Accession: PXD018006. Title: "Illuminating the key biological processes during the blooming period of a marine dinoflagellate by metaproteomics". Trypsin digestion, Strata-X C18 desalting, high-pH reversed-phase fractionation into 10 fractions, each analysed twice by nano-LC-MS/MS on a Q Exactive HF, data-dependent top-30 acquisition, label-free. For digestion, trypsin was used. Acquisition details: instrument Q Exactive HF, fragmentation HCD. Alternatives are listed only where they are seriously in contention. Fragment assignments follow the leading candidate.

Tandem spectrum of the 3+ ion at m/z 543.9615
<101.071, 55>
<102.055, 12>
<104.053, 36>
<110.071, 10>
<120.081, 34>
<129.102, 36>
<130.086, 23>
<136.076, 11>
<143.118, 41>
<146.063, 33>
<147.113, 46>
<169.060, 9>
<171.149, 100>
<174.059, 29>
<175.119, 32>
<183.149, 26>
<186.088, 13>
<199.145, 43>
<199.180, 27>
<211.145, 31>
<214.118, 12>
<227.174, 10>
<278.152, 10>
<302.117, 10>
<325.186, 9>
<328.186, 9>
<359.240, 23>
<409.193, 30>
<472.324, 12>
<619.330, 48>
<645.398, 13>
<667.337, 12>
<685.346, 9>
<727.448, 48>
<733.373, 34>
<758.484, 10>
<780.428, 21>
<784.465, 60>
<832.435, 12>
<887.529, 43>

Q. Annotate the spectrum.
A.
y1 +K: 147.113
y2 +M: 278.152
y3 +M: 409.193
y5 +PI: 619.330
y6 +N: 733.373
y7 +V: 832.435
b6: 685.346
y1-H2O: 129.102
y1-NH3: 130.086
b2-H2O^2: 120.081
b6-H2O: 667.337
b7-H2O: 780.428
a1: 101.071
NPI internal: 325.186
E immonium: 102.055
M immonium: 104.053

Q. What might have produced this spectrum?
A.
1. QKELEGIVNPIMMK - 99%

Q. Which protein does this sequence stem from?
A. Heat shock protein 70 (PCOR1329_LOCUS9040, A0ABN9Q5M9, Prorocentrum cordatum), residues 476 to 489 (not unique: other genes encoding it, 7).

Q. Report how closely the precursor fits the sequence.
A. m/z (calc) = 543.9616; error = -0.2 ppm.

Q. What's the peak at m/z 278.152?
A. At m/z 278.152 the ion is y2, which denotes the last 2 residues (MK), charge 1+.